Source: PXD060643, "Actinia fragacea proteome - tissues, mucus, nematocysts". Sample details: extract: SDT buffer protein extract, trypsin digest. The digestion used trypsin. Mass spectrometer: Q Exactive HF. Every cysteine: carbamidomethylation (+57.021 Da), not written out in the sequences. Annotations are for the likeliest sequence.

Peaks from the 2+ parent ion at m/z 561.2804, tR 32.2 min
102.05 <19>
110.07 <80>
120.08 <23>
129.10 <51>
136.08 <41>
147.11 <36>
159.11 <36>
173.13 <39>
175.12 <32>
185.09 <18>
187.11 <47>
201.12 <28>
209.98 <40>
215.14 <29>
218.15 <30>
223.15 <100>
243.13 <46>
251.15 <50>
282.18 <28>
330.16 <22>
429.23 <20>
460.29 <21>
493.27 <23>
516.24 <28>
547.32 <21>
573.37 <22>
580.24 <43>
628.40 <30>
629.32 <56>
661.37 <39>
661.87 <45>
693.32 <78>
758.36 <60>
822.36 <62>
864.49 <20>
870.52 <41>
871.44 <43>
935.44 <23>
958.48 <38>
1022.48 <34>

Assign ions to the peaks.
175.12: y1 +R, 580.24: y4 +EEM(ox), 693.32: y5 +I, 822.36: y6 +E, 935.44: y7 +L, 1022.48: y8 +S, 187.11: b2 +VS, 429.23: b4 +LE, 516.24: y4-CH4SO, 629.32: y5-CH4SO, 758.36: y6-CH4SO, 871.44: y7-CH4SO, 958.48: y8-CH4SO, 282.18: b3-H2O, 159.11: a2, 330.16: int SLE, 102.05: imm(E)

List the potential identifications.
VSLEIEEM(ox)R, probability 99%

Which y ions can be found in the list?
y1, y4, y5, y6, y7 and y8.